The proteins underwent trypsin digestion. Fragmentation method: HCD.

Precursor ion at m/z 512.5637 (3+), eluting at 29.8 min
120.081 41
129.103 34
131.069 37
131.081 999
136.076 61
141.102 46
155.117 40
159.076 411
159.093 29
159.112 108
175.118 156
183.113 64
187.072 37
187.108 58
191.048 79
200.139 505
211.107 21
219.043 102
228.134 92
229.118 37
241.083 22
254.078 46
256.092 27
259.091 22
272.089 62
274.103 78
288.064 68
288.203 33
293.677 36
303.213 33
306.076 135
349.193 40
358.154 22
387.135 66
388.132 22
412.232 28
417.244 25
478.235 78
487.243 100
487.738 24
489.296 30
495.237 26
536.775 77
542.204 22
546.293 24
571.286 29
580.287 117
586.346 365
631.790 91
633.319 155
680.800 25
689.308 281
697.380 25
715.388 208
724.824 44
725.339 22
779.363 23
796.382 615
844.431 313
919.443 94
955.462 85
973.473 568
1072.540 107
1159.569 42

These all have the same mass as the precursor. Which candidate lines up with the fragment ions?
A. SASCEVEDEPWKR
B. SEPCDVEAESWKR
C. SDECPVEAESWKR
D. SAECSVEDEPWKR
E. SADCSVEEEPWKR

Answer: E (SADCSVEEEPWKR). Number of matched b and y ions: 9 for A, 4 for B, 4 for C, 9 for D and 18 for E.

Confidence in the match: 0.99
Marked peaks: 175.12 (y1 +R), 303.21 (y2 +K), 489.30 (y3 +W), 586.35 (y4 +P), 293.68 (y4++), 715.39 (y5 +E), 844.43 (y6 +E), 973.47 (y7 +E), 487.24 (y7++), 1072.54 (y8 +V), 536.78 (y8++), 1159.57 (y9 +S), 580.29 (y9++), 631.79 (y10++ +C), 689.31 (y11++ +D), 724.82 (y12++ +A), 159.08 (b2 +SA), 274.10 (b3 +D), 697.38 (y5-H2O), 349.19 (y5-H2O++), 955.46 (y7-H2O), 478.24 (y7-H2O++), 571.29 (y9-H2O++), 680.80 (y11-NH3++), 256.09 (b3-H2O), 131.08 (a2), 159.11 (internal SV-CO), 187.07 (internal AD), 187.11 (internal SV), 191.05 (internal CS), 211.11 (internal VE-H2O), 219.04 (internal DC), 229.12 (internal VE), 241.08 (internal EE-H2O), 259.09 (internal EE), 288.06 (internal DCS-H2O), 306.08 (internal DCS), 388.13 (internal EEE), 412.23 (internal PWK), 159.09 (imm(W))